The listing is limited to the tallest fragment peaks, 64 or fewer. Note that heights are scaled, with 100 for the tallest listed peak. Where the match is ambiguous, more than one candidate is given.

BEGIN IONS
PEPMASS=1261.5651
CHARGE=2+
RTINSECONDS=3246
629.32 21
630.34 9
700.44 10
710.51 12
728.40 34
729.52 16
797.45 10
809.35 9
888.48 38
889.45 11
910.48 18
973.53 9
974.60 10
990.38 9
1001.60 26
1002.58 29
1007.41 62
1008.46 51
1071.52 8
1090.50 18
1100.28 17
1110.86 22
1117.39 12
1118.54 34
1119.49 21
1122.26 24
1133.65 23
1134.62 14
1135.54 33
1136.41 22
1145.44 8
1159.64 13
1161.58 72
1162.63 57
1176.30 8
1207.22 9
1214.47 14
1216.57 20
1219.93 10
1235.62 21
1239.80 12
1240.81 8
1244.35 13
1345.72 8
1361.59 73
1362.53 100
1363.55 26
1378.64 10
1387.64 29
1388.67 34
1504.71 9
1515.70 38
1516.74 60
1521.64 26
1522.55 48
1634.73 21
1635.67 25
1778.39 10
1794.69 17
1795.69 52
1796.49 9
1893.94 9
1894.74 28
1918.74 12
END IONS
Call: (+229.16)-NPSTVC(+57.02)LC(+57.02)PEQPTC(+57.02)SNADSR (good, 90%)
Mods: a TMT 6/10/11-plex tag on the N-terminus, carbamidomethylation on C6, carbamidomethylation on C8 and carbamidomethylation on C14
Precursor error: -1.7 ppm
Source protein: UPF0488 protein C8orf33 (C8orf33, Q9H7E9)
Position in protein: 37-56
Organism: Homo sapiens
Assignments: 1361.59 y12, 1161.58 b8, 1007.41 y9, 1162.63 b8 M+1, 1008.46 y9 M+1, 888.48 b6, 1515.70 b11, 728.40 b5, 1135.54 y10, 1387.64 b10, 1521.64 y13, 1001.60 b7, 1635.67 y14 M+1, 1133.65 a8, 1136.41 y10 M+1, 1634.73 y14, 629.32 b4, 910.48 y8, 1794.69 y15, 729.52 b5 M+1, 710.51 b5-H2O, 889.45 b6 M+1, 700.44 a5, 630.34 b4 M+1, 990.38 y9-NH3, 973.53 a7, 1893.94 y16, 809.35 y7

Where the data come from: The sample material stems from Homo sapiens. Sample conditions: fraction: 17. enzyme=trypsin. Acquisition details: instrument Orbitrap Fusion Lumos, fragmentation CID. Fragment masses are of low resolution, good to about 0.5 m/z.